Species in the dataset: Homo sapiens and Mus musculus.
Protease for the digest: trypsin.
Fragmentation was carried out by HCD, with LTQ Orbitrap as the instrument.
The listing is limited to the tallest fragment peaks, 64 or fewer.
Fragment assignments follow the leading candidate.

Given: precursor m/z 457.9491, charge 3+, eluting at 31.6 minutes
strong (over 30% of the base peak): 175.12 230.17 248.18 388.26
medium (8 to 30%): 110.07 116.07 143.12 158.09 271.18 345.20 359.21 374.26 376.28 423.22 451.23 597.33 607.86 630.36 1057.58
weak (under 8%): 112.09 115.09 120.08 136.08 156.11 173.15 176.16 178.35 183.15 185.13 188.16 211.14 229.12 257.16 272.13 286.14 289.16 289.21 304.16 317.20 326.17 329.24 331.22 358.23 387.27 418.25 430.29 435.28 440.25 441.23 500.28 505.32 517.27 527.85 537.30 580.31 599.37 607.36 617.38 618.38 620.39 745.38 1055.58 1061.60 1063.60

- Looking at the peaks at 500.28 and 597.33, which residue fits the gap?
  The observed gap, 97.05, agrees with the residue mass of proline (P), 97.05.

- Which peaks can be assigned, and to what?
  175.12 y1 +R
500.28 y4 +PLD
597.33 y5 +P
317.20 b1 +[TMT6plex]-S
418.25 b2 +T
388.26 b3++ +K[TMT6plex]
599.37 b7++
158.09 y1-NH3
272.13 y2-H2O
580.31 y5-NH3
289.21 a1
326.17 PLD internal
423.22 PPLD internal
112.09 immonium R-NH3
230.17 tag ion

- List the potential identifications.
  1) [TMT6plex]-STK[TMT6plex]PPLDR, probability 98%

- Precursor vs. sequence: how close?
  Error -2.4 ppm vs. calculated m/z 457.9502.

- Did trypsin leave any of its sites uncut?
  There are none.